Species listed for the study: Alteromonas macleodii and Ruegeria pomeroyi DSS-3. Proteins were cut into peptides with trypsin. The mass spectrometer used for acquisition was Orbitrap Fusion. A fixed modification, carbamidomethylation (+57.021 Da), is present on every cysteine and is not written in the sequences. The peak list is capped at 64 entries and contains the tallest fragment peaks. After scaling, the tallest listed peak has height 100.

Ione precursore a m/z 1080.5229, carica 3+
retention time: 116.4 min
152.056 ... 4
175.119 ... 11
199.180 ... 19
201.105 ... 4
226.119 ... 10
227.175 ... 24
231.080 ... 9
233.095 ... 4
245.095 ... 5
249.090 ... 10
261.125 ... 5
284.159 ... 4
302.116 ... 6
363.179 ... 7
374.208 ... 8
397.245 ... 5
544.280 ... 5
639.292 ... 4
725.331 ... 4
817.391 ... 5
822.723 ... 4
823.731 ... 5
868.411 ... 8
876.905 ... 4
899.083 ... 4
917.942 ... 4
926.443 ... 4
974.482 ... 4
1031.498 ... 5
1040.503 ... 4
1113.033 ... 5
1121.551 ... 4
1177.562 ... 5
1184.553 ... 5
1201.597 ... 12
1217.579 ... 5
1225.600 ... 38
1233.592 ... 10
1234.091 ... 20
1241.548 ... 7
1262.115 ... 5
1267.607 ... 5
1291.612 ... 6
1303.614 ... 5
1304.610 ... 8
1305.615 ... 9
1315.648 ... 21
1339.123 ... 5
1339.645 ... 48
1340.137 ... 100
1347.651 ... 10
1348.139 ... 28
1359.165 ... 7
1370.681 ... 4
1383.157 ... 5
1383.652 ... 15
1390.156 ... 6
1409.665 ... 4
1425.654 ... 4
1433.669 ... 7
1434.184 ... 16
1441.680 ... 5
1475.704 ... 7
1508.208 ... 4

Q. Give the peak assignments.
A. y24^2 isotope at 1340.137, y24^2 at 1339.645, y22^2 at 1225.600, b2 at 227.175, a2 at 199.180, y25^2 isotope at 1383.652, y1 at 175.119, internal GAP at 226.119, b3 at 374.208, y16^2 at 868.411, y3 at 363.179, y26^2 at 1433.669, b5-H2O at 544.280, y19^2 at 1031.498, y25^2 at 1383.157, y20^2 at 1113.033, y5 at 639.292, y17^2 at 917.942, y18^2 at 974.482, y12^2 at 725.331

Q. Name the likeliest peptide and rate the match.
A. LLM(ox)TSPMPQYNLVGTGAPRDELAEFEGMR
Reliability: very strong

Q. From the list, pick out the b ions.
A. b2 and b3.